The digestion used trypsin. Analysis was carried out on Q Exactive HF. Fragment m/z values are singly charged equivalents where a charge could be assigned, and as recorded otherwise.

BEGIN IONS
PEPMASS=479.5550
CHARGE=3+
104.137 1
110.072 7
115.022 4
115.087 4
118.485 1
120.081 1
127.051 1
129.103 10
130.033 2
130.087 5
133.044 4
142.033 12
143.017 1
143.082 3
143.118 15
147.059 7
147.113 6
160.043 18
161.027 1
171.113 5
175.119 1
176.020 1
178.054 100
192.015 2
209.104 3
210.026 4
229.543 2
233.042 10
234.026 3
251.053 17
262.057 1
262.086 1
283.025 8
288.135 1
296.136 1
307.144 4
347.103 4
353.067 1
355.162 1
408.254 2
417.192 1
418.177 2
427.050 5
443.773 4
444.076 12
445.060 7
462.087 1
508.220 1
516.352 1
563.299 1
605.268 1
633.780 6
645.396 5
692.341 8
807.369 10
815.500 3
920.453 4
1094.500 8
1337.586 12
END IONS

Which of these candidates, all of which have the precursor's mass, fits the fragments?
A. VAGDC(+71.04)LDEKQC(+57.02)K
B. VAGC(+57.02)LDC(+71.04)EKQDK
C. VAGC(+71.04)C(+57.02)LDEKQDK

A (VAGDC(+71.04)LDEKQC(+57.02)K). The matched b and y ions number 11 for A, 5 for B and 5 for C.

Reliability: probable, 90%
What each peak is:
* 129.103 = y1-H2O
* 130.087 = y1-NH3
* 133.044 = imm C(cam)
* 143.118 = a2
* 147.113 = y1
* 171.113 = b2
* 307.144 = y2
* 347.103 = int. GDC(+71.04)
* 417.192 = y3-H2O
* 418.177 = y3-NH3
* 563.299 = y4
* 605.268 = y9^2
* 633.780 = y10^2
* 692.341 = y5
* 807.369 = y6
* 920.453 = y7
* 1094.500 = y8
* 1337.586 = y11